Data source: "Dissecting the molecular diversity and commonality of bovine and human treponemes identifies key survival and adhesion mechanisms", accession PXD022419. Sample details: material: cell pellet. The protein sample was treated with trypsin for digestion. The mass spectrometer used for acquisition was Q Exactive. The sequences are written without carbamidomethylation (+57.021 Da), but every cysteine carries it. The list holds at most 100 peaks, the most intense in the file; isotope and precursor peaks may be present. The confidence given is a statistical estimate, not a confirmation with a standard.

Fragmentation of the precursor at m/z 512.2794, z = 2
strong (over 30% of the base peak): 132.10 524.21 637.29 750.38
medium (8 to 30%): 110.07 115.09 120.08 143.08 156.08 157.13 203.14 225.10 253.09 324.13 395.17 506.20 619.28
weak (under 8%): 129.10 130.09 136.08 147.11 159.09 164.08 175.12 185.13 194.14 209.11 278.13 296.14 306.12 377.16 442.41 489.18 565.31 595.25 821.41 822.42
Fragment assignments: 110.07 is immonium H; 115.09 is int AA-CO; 132.10 is y1; 143.08 is int AA; 185.13 is y2-H2O; 203.14 is y2; 209.11 is int HA; 225.10 is a2; 253.09 is b2; 296.14 is a3; 306.12 is b3-H2O; 324.13 is b3; 377.16 is b4-H2O; 395.17 is b4; 506.20 is b5-H2O; 524.21 is b5; 619.28 is b6-H2O; 637.29 is b6; 750.38 is b7; 821.41 is b8; 822.42 is b8 isotope
First choice: N(deam)HAAEILAAL (99%)
Chemical formula: C45H74N12O15
Calculated mass: 1022.5397 Da
Share of listed intensity explained: 84%
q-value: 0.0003
Measured neutral mass: 1022.544 Da